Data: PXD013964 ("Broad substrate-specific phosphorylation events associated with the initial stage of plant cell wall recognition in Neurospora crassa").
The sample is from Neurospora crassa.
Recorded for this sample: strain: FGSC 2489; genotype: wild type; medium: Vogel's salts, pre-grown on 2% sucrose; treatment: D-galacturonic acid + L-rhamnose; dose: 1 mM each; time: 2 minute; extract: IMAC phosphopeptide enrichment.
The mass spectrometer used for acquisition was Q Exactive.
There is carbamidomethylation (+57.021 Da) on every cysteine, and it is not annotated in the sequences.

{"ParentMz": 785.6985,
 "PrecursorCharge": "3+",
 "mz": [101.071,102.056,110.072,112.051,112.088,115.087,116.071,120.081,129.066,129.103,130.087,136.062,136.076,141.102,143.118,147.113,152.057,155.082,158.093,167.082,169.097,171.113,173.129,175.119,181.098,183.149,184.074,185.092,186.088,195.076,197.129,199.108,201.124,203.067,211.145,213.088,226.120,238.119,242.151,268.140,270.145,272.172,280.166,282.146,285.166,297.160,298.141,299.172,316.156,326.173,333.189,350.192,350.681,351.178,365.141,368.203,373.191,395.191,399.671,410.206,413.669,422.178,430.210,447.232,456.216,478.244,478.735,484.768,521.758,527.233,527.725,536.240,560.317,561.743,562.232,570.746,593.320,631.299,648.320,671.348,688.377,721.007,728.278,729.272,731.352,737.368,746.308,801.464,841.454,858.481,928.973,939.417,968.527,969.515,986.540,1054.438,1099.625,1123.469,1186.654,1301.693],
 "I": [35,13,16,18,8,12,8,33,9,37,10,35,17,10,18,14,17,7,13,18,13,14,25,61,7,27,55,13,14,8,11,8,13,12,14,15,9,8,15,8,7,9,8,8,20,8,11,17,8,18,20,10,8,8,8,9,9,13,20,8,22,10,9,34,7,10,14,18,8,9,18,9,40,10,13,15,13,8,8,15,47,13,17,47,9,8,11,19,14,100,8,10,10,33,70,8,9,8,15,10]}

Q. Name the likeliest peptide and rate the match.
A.
- QRT[+79.9663]GPGS[+79.9663]PLDSIQGLQLNGTR (prob. 99%)

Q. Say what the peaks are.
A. [(175.119, "y1"), (333.189, "y3"), (447.232, "y4"), (560.317, "y5"), (688.377, "y6"), (801.464, "y7"), (858.481, "y8"), (986.540, "y9"), (1099.625, "y10"), (1186.654, "y11"), (1301.693, "y12"), (285.166, "b2"), (158.093, "y1-NH3"), (430.210, "y4-NH3"), (671.348, "y6-NH3"), (841.454, "y8-NH3"), (968.527, "y9-H2O"), (969.515, "y9-NH3"), (484.768, "y9-H2O(2+)"), (268.140, "b2-NH3"), (368.203, "b3-H3PO4"), (746.308, "b7-H3PO4"), (422.178, "b8-H3PO4(2+)"), (536.240, "b10-H3PO4(2+)"), (101.071, "a1"), (143.118, "internal-GL-CO"), (155.082, "internal-GP"), (171.113, "internal-GL"), (173.129, "internal-SI-CO"), (183.149, "internal-PL-CO"), (186.088, "internal-QG"), (201.124, "internal-SI"), (203.067, "internal-DS"), (211.145, "internal-PL"), (242.151, "internal-IQ"), (298.141, "internal-LDS-H2O"), (299.172, "internal-IQG"), (316.156, "internal-LDS"), (326.173, "internal-PLD"), (112.088, "imm. R-NH3")]

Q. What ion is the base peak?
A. m/z 858.481 is y8: the last 8 residues (GLQLNGTR), charge 1+.

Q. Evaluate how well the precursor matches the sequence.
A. From the calculated m/z, 785.7000, an error of -1.9 ppm follows.